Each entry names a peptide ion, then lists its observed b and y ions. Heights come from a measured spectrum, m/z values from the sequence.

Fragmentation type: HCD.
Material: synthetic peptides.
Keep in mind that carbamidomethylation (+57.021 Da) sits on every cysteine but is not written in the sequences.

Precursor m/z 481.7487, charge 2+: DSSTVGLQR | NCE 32
175.119		13 y1
203.066		18 b2
286.679		3 y5 2+
303.178		8 y2
391.146		2 b4
416.262		8 y3
473.283		100 y4
572.352		44 y5
673.399		26 y6
760.431		25 y7

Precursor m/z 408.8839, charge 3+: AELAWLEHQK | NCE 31
147.113		7 y1
201.087		76 b2
206.619		1 y3 2+
275.171		22 y2
314.171		12 b3
327.682		6 y5 2+
385.208		1 b4
412.230		71 y3
420.722		29 y6 2+
456.240		22 y7 2+
512.782		6 y8 2+
541.273		56 y4
654.357		100 y5
840.436		59 y6
911.473		37 y7

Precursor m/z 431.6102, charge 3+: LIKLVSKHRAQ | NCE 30
147.076		9 y1
218.114		1 y2
227.175		7 b2
256.140		10 y4 2+
320.188		2 y5 2+
355.270		3 b3
363.704		9 y6 2+
374.215		5 y3
413.238		12 y7 2+
468.354		3 b4
469.780		31 y8 2+
511.274		26 y4
533.828		100 y9 2+
567.423		1 b5
590.370		30 y10 2+
639.369		6 y5
726.401		21 y6
825.469		15 y7
938.553		6 y8

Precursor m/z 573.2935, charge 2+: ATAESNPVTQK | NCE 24
147.113		11 y1
173.092		56 b2
244.129		5 b3
275.171		11 y2
373.172		31 b4
376.219		34 y3
387.211		3 y7 2+
451.733		5 y8 2+
460.204		9 b5
475.287		3 y4
487.251		56 y9 2+
537.775		28 y10 2+
572.340		73 y5
574.247		16 b6
686.383		39 y6
770.368		9 b8
773.415		100 y7
871.416		3 b9
902.458		58 y8
973.495		95 y9
999.474		3 b10

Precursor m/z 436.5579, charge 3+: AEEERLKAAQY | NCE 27
182.081		69 y1
201.087		54 b2
310.140		5 y2
330.130		6 b3
381.177		5 y3
464.248		11 b8 2+
489.772		19 y8 2+
499.767		10 b9 2+
554.293		100 y9 2+
563.796		10 b10 2+
615.273		8 b5
618.815		73 y10 2+
728.357		13 b6
856.452		13 b7
927.489		12 b8

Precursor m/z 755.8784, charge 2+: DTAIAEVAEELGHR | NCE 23
175.119		16 y1
217.082		6 b2
288.119		72 b3
312.178		17 y2
369.199		45 y3
401.203		62 b4
455.741		1 y8 2+
472.240		36 b5
482.283		20 y4
520.262		4 y9 2+
555.781		37 y10 2+
601.283		44 b6
611.326		23 y5
612.323		51 y11 2+
647.841		36 y12 2+
698.365		18 y13 2+
700.351		35 b7
740.369		46 y6
771.388		19 b8
811.406		100 y7
900.431		8 b9
910.474		53 y8
1029.474		11 b10
1039.517		55 y9
1110.554		99 y10
1142.558		5 b11
1199.579		3 b12
1223.638		10 y11
1294.675		3 y12
1336.638		6 b13

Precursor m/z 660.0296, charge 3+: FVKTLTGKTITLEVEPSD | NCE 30
134.045		7 y1
221.077		16 y2
247.144		6 b2
318.130		100 y3
375.239		3 b3
447.172		3 y4
476.287		4 b4
545.337		1 b10 2+
589.371		4 b5
595.861		3 b11 2+
652.403		5 b12 2+
690.419		5 b6
716.924		16 b13 2+
766.458		9 b14 2+
830.980		6 b15 2+
875.535		1 b8
1089.667		1 b10
1303.798		1 b12
1432.841		1 b13

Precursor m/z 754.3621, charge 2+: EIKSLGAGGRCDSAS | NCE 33
106.050		1 y1
177.087		1 y2
243.134		6 b2
371.229		7 b3
458.261		21 b4
571.345		7 b5
622.806		5 b12 2+
628.366		2 b6
633.299		62 y13 2+
666.322		3 b13 2+
689.841		9 y14 2+
695.278		2 y6
701.841		5 b14 2+
752.299		8 y7
809.321		33 y8
880.358		22 y9
937.379		100 y10
1050.463		43 y11
1137.495		86 y12
1265.590		15 y13

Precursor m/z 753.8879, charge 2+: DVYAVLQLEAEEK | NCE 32
147.113		22 y1
215.103		40 b2
276.155		16 y2
378.166		78 b3
405.198		11 y3
449.203		83 b4
476.235		30 y4
480.256		3 y8 2+
548.271		20 b5
605.278		28 y5
661.356		8 b6
718.362		42 y6
846.420		47 y7
902.498		7 b8
959.504		100 y8
1058.573		60 y9
1129.610		38 y10
1292.673		21 y11